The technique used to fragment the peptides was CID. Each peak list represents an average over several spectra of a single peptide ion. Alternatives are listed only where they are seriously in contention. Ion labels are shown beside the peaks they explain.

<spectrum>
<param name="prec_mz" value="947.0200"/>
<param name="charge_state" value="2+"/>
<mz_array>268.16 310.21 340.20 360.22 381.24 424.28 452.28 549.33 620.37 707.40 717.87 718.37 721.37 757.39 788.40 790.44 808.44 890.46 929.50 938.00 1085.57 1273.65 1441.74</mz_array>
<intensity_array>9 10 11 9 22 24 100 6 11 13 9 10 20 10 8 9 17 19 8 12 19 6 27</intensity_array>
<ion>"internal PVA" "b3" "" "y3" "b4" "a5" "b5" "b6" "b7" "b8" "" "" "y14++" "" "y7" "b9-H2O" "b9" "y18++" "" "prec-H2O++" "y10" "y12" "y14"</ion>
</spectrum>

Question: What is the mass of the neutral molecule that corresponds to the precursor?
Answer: 1892.025 Da, the result of (m/z minus 1.00728) times 2.

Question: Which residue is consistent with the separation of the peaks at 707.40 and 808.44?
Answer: Delta = 101.04; match: threonine (T) (residue mass 101.05).

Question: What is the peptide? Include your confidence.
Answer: IPVAAPASTPVTAEEVVNK 0.99

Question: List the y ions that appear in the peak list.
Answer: y3, y7, y10, y12, y14 and y18.